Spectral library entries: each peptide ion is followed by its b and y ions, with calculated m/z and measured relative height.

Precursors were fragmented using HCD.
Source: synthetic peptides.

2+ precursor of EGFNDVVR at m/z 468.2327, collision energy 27
175.119 ... 63 = y1 / 187.071 ... 11 = b2 / 274.187 ... 82 = y2 / 301.666 ... 4 = y5^2 / 334.140 ... 2 = b3
373.256 ... 57 = y3 / 375.201 ... 13 = y6^2 / 488.283 ... 89 = y4 / 602.326 ... 100 = y5 / 749.394 ... 23 = y6
806.416 ... 17 = y7

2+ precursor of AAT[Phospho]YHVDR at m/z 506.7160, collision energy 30
143.081 ... 13 = b2 / 175.119 ... 28 = y1 / 263.640 ... 25 = y4^2 / 290.146 ... 15 = y2 / 324.096 ... 11 = b3
345.172 ... 23 = y5^2 / 389.214 ... 41 = y3 / 471.197 ... 2 = y7^2 / 526.273 ... 100 = y4 / 624.218 ... 2 = b5
689.337 ... 46 = y5

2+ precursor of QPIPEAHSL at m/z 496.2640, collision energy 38
110.071 ... 100 = immonium H / 132.102 ... 21 = y1 / 219.134 ... 23 = y2 / 226.119 ... 4 = b2 / 327.166 ... 35 = y6^2
339.203 ... 8 = b3 / 356.193 ... 42 = y3 / 387.201 ... 4 = b7^2 / 427.230 ... 22 = y4 / 430.717 ... 10 = b8^2
556.273 ... 16 = y5 / 653.325 ... 62 = y6 / 766.409 ... 7 = y7 / 860.426 ... 2 = b8

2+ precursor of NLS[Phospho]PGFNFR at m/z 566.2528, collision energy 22
175.119 ... 4 = y1 / 228.134 ... 38 = b2 / 322.187 ... 3 = y2 / 369.190 ... 10 = y6^2 / 395.133 ... 44 = b3
436.230 ... 10 = y3 / 452.689 ... 5 = y7^2 / 583.299 ... 6 = y4 / 640.320 ... 7 = y5 / 737.373 ... 100 = y6
904.371 ... 54 = y7

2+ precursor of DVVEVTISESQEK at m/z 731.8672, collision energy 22
147.113 ... 4 = y1 / 215.103 ... 38 = b2 / 276.155 ... 4 = y2 / 314.171 ... 28 = b3 / 404.214 ... 6 = y3
443.214 ... 52 = b4 / 491.246 ... 16 = y4 / 542.282 ... 32 = b5 / 575.285 ... 4 = y10^2 / 620.289 ... 24 = y5
624.820 ... 26 = y11^2 / 643.330 ... 16 = b6 / 707.321 ... 68 = y6 / 756.414 ... 6 = b7 / 820.405 ... 36 = y7
843.446 ... 6 = b8 / 921.452 ... 100 = y8 / 1020.521 ... 42 = y9 / 1149.563 ... 50 = y10 / 1248.632 ... 14 = y11
1316.622 ... 2 = b12

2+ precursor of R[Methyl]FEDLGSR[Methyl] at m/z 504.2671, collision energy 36
189.135 ... 50 = y1 / 276.167 ... 1 = y2 / 318.192 ... 1 = b2 / 333.188 ... 9 = y3 / 446.272 ... 98 = y4
447.235 ... 9 = b3 / 561.299 ... 20 = y5 / 562.262 ... 100 = b4 / 675.346 ... 9 = b5 / 690.342 ... 24 = y6
732.367 ... 25 = b6 / 819.400 ... 17 = b7 / 837.410 ... 48 = y7

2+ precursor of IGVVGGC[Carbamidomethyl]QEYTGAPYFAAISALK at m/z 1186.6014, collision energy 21
147.113 ... 2 = y1 / 260.197 ... 5 = y2 / 270.181 ... 6 = b3 / 331.234 ... 7 = y3 / 369.250 ... 8 = b4
418.266 ... 26 = y4 / 426.271 ... 3 = b5 / 483.293 ... 4 = b6 / 531.350 ... 10 = y5 / 602.387 ... 12 = y6
643.323 ... 11 = b7 / 673.424 ... 15 = y7 / 771.382 ... 14 = b8 / 820.493 ... 11 = y8 / 900.424 ... 27 = b9
945.459 ... 3 = y17^2 / 973.969 ... 6 = y18^2 / 1002.480 ... 39 = y19^2 / 1052.014 ... 49 = y20^2 / 1063.488 ... 28 = b10
1080.609 ... 100 = y10 / 1101.549 ... 11 = y21^2 / 1130.059 ... 8 = y22^2 / 1151.646 ... 16 = y11 / 1164.535 ... 32 = b11
1208.667 ... 48 = y12 / 1221.557 ... 8 = b12 / 1292.594 ... 65 = b13 / 1309.715 ... 38 = y13 / 1472.778 ... 27 = y14
1552.710 ... 6 = b15 / 1601.821 ... 12 = y15 / 1699.778 ... 5 = b16 / 1770.816 ... 6 = b17 / 1841.853 ... 3 = b18
1889.910 ... 4 = y17 / 1946.932 ... 5 = y18 / 1954.937 ... 9 = b19

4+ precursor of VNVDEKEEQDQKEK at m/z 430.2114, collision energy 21
147.113 ... 4 = y1 / 214.119 ... 29 = b2 / 266.658 ... 9 = y4^2 / 313.187 ... 3 = b3 / 387.863 ... 1 = y9^3
388.201 ... 4 = y6^2 / 404.250 ... 2 = y3 / 428.214 ... 8 = b4 / 430.877 ... 51 = y10^3 / 452.722 ... 2 = y7^2
469.220 ... 16 = y11^3 / 502.242 ... 82 = y12^3 / 517.243 ... 7 = y8^2 / 524.578 ... 1 = b13^3 / 532.309 ... 2 = y4
540.257 ... 100 = y13^3 / 581.291 ... 3 = y9^2 / 593.765 ... 3 = b10^2 / 645.812 ... 8 = y10^2 / 647.336 ... 3 = y5
703.326 ... 56 = y11^2 / 752.860 ... 4 = y12^2

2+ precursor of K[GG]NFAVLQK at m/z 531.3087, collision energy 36
147.113 ... 98 = y1 / 275.171 ... 79 = y2 / 353.218 ... 17 = y6^2 / 357.188 ... 21 = b2 / 388.255 ... 100 = y3
487.324 ... 52 = y4 / 504.257 ... 18 = b3 / 558.361 ... 54 = y5 / 575.294 ... 33 = b4 / 674.362 ... 59 = b5
705.429 ... 95 = y6 / 787.446 ... 18 = b6 / 819.472 ... 67 = y7